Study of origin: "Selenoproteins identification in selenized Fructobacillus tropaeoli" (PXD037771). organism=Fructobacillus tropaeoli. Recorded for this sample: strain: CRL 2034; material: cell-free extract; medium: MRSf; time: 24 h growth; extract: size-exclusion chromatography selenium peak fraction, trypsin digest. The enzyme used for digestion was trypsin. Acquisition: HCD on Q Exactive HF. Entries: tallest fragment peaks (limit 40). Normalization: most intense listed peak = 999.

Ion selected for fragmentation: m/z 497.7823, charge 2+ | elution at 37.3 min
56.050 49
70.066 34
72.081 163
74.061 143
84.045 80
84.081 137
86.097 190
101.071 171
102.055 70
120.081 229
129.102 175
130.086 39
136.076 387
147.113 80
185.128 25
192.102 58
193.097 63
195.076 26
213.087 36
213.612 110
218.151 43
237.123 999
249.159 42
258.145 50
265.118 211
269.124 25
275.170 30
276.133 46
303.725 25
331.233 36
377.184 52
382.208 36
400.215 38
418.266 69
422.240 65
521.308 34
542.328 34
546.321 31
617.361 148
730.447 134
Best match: TYLAQSLAK [0.99]
Elemental formula: C45H75N11O14
Calculated monoisotopic mass: 993.5495 Da
Mass error: +0.6 ppm
Intensity explained: 70%
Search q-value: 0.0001
Protein's organism: Fructobacillus tropaeoli
Measured neutral mass: 993.550 Da
Residues whose order the peaks leave open: T1-Y2
Fragment assignments:
  74.061 a1
  84.045 Q-NH3 immonium
  84.081 K-NH3 immonium
  86.097 L/I immonium
  101.071 Q immonium
  129.102 y1-H2O
  130.086 y1-NH3
  136.076 Y immonium
  147.113 y1
  185.128 internal LA
  218.151 y2
  237.123 a2
  265.118 b2
  331.233 y3
  418.266 y4
  546.321 y5
  617.361 y6
  730.447 y7